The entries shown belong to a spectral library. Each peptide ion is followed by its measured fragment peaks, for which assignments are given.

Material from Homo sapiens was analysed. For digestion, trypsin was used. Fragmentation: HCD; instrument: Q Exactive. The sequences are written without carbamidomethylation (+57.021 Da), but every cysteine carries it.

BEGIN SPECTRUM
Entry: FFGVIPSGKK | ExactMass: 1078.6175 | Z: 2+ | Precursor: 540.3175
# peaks
MZ 101.072; intensity 3
MZ 102.055; intensity 4
MZ 110.071; intensity 4
MZ 120.081; intensity 100; annotation imm(F)
MZ 129.102; intensity 29; annotation y1-H2O
MZ 130.086; intensity 6; annotation y1-NH3
MZ 136.076; intensity 11
MZ 143.118; intensity 8
MZ 147.113; intensity 10; annotation y1
MZ 149.045; intensity 3
MZ 167.055; intensity 10
MZ 168.056; intensity 2
MZ 169.053; intensity 6
MZ 171.113; intensity 3
MZ 173.129; intensity 4
MZ 175.119; intensity 9
MZ 183.149; intensity 3
MZ 186.123; intensity 5; annotation int. GK
MZ 187.072; intensity 6
MZ 205.096; intensity 2; annotation int. FG
MZ 212.102; intensity 2
MZ 223.064; intensity 4
MZ 235.107; intensity 5
MZ 240.098; intensity 4
MZ 241.092; intensity 2
MZ 242.113; intensity 2; annotation int. PSG
MZ 242.150; intensity 2
MZ 258.109; intensity 2
MZ 260.197; intensity 3
MZ 267.149; intensity 41; annotation a2
MZ 273.157; intensity 2; annotation int. SGK
MZ 283.049; intensity 2
MZ 283.140; intensity 2
MZ 287.098; intensity 2
MZ 295.144; intensity 10; annotation b2
MZ 299.061; intensity 12
MZ 300.063; intensity 15
MZ 301.060; intensity 32
MZ 303.057; intensity 8
MZ 304.166; intensity 4; annotation int. FGV
MZ 332.230; intensity 2; annotation y3
MZ 346.975; intensity 4
MZ 352.166; intensity 8; annotation b3
MZ 361.026; intensity 4
MZ 362.025; intensity 4
MZ 370.208; intensity 12; annotation int. PSGK
MZ 416.264; intensity 2
MZ 417.035; intensity 3
MZ 418.036; intensity 7
MZ 419.032; intensity 6
MZ 423.242; intensity 5
MZ 450.160; intensity 2
MZ 487.297; intensity 2
MZ 508.287; intensity 2
MZ 516.315; intensity 30; annotation y5
MZ 600.382; intensity 2
MZ 629.397; intensity 11; annotation y6
MZ 636.347; intensity 2
MZ 709.350; intensity 13
MZ 728.458; intensity 3; annotation y7
MZ 751.367; intensity 2
MZ 785.487; intensity 28; annotation y8
MZ 822.423; intensity 3
MZ 932.549; intensity 3; annotation y9
END SPECTRUM
Confidence: near certain

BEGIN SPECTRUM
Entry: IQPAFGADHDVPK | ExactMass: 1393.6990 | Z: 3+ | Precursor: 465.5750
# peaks
MZ 102.056; intensity 12
MZ 110.072; intensity 50; annotation imm(H)
MZ 120.081; intensity 100; annotation imm(F)
MZ 129.102; intensity 51; annotation y1-H2O
MZ 130.087; intensity 12; annotation y1-NH3
MZ 131.118; intensity 75
MZ 136.076; intensity 21
MZ 141.102; intensity 71
MZ 143.118; intensity 16
MZ 147.113; intensity 30; annotation y1
MZ 167.081; intensity 19
MZ 169.097; intensity 65
MZ 173.129; intensity 37
MZ 175.119; intensity 33
MZ 183.113; intensity 36
MZ 191.118; intensity 12
MZ 201.123; intensity 25
MZ 208.096; intensity 22
MZ 225.123; intensity 27; annotation b2-NH3
MZ 226.155; intensity 15; annotation y2-H2O
MZ 242.150; intensity 41; annotation b2
MZ 244.166; intensity 77; annotation y2
MZ 253.093; intensity 13
MZ 254.150; intensity 38
MZ 272.160; intensity 12
MZ 316.166; intensity 8; annotation int. PAF
MZ 322.188; intensity 10
MZ 343.233; intensity 12; annotation y3
MZ 360.030; intensity 15
MZ 360.199; intensity 12
MZ 361.026; intensity 30
MZ 362.026; intensity 54
MZ 363.024; intensity 16
MZ 405.225; intensity 12
MZ 406.177; intensity 11
MZ 406.673; intensity 8
MZ 432.088; intensity 26
MZ 433.085; intensity 14
MZ 443.234; intensity 12
MZ 457.227; intensity 8
MZ 461.195; intensity 8
MZ 473.285; intensity 15
MZ 493.244; intensity 12; annotation y9++
MZ 496.178; intensity 11
MZ 501.255; intensity 12
MZ 516.253; intensity 11
MZ 560.317; intensity 75
MZ 577.285; intensity 8; annotation y11++
MZ 595.241; intensity 18
MZ 595.323; intensity 9; annotation y5
MZ 631.318; intensity 9
MZ 643.247; intensity 15
MZ 659.383; intensity 27
MZ 714.288; intensity 12
MZ 730.421; intensity 51
MZ 742.313; intensity 22
MZ 811.338; intensity 24
MZ 813.347; intensity 14
MZ 817.453; intensity 59
MZ 838.406; intensity 15; annotation y8
MZ 839.399; intensity 9
MZ 910.398; intensity 8
MZ 985.480; intensity 18; annotation y9
MZ 1056.502; intensity 9; annotation y10
END SPECTRUM
Confidence: near certain

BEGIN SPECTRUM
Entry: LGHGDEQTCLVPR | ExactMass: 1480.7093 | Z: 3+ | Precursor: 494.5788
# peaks
MZ 101.072; intensity 29; annotation imm(Q)
MZ 102.055; intensity 36; annotation imm(E)
MZ 110.072; intensity 52; annotation imm(H)
MZ 115.087; intensity 4
MZ 116.017; intensity 7
MZ 120.081; intensity 17
MZ 129.066; intensity 6
MZ 129.102; intensity 39
MZ 130.086; intensity 6
MZ 133.043; intensity 52; annotation imm(C(cam))
MZ 136.076; intensity 8
MZ 140.070; intensity 5
MZ 145.097; intensity 5
MZ 147.112; intensity 9
MZ 158.093; intensity 7; annotation y1-NH3
MZ 159.113; intensity 33
MZ 167.082; intensity 8
MZ 173.092; intensity 7
MZ 175.119; intensity 65; annotation y1
MZ 183.112; intensity 5
MZ 185.092; intensity 5
MZ 185.166; intensity 32; annotation int. LV-CO
MZ 187.108; intensity 7
MZ 195.089; intensity 6; annotation int. GH
MZ 213.086; intensity 9
MZ 213.159; intensity 5; annotation int. LV
MZ 218.059; intensity 7
MZ 231.096; intensity 6
MZ 238.119; intensity 6
MZ 240.098; intensity 7
MZ 241.082; intensity 10
MZ 246.127; intensity 8; annotation int. CL-CO
MZ 246.181; intensity 6
MZ 255.145; intensity 51; annotation y2-NH3
MZ 259.092; intensity 5
MZ 262.086; intensity 5; annotation int. TC
MZ 266.113; intensity 5
MZ 272.171; intensity 100; annotation y2
MZ 274.122; intensity 6; annotation int. CL
MZ 308.172; intensity 16; annotation b3
MZ 310.114; intensity 5; annotation int. HGD
MZ 313.648; intensity 16
MZ 369.166; intensity 7; annotation b7++
MZ 371.241; intensity 67; annotation y3
MZ 400.235; intensity 7
MZ 402.175; intensity 7
MZ 404.195; intensity 7
MZ 457.249; intensity 7
MZ 480.219; intensity 17; annotation b5
MZ 484.324; intensity 86; annotation y4
MZ 518.289; intensity 5
MZ 525.889; intensity 5
MZ 591.252; intensity 15; annotation b6-H2O
MZ 609.261; intensity 21; annotation b6
MZ 626.815; intensity 6
MZ 627.330; intensity 8; annotation y5-NH3
MZ 635.825; intensity 36
MZ 638.373; intensity 7
MZ 644.357; intensity 62; annotation y5
MZ 692.366; intensity 16
MZ 692.863; intensity 18
MZ 737.318; intensity 20; annotation b7
MZ 745.395; intensity 23; annotation y6
MZ 820.364; intensity 7; annotation b8-H2O
END SPECTRUM
Confidence: near certain

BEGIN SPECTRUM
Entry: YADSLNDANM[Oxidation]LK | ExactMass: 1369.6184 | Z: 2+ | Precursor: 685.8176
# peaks
MZ 101.071; intensity 13
MZ 102.056; intensity 9
MZ 110.072; intensity 13
MZ 115.087; intensity 5
MZ 116.071; intensity 32
MZ 129.102; intensity 54; annotation y1-H2O
MZ 130.086; intensity 14; annotation y1-NH3
MZ 136.076; intensity 100; annotation imm(Y)
MZ 141.103; intensity 25
MZ 147.113; intensity 15; annotation y1
MZ 149.023; intensity 14
MZ 149.045; intensity 9
MZ 157.097; intensity 12
MZ 157.134; intensity 4
MZ 167.055; intensity 12
MZ 169.097; intensity 16
MZ 175.119; intensity 13
MZ 181.061; intensity 5
MZ 187.144; intensity 40
MZ 207.113; intensity 53; annotation a2
MZ 215.139; intensity 14
MZ 225.042; intensity 19
MZ 226.119; intensity 5
MZ 235.108; intensity 22; annotation b2
MZ 239.094; intensity 24
MZ 243.133; intensity 4
MZ 244.165; intensity 10
MZ 255.144; intensity 7
MZ 260.198; intensity 5; annotation y2
MZ 272.125; intensity 18
MZ 272.171; intensity 11
MZ 283.177; intensity 5
MZ 286.140; intensity 10
MZ 298.140; intensity 4
MZ 299.061; intensity 12
MZ 350.134; intensity 13; annotation b3
MZ 355.070; intensity 26
MZ 357.069; intensity 19
MZ 359.029; intensity 54
MZ 361.026; intensity 35
MZ 369.177; intensity 4
MZ 429.091; intensity 19
MZ 429.282; intensity 22
MZ 431.089; intensity 23
MZ 501.275; intensity 10
MZ 542.366; intensity 4
MZ 592.313; intensity 4; annotation y5
MZ 600.347; intensity 25
MZ 649.822; intensity 5
MZ 699.414; intensity 45
MZ 707.341; intensity 4; annotation y6
MZ 754.515; intensity 5
MZ 757.378; intensity 10
MZ 812.494; intensity 5
MZ 821.373; intensity 17; annotation y7
MZ 890.916; intensity 4
MZ 926.532; intensity 14
MZ 934.459; intensity 5; annotation y8
MZ 1021.486; intensity 5; annotation y9
MZ 1072.535; intensity 8
MZ 1073.519; intensity 10
MZ 1086.570; intensity 19
MZ 1137.520; intensity 8
MZ 1201.568; intensity 11
END SPECTRUM
Confidence: near certain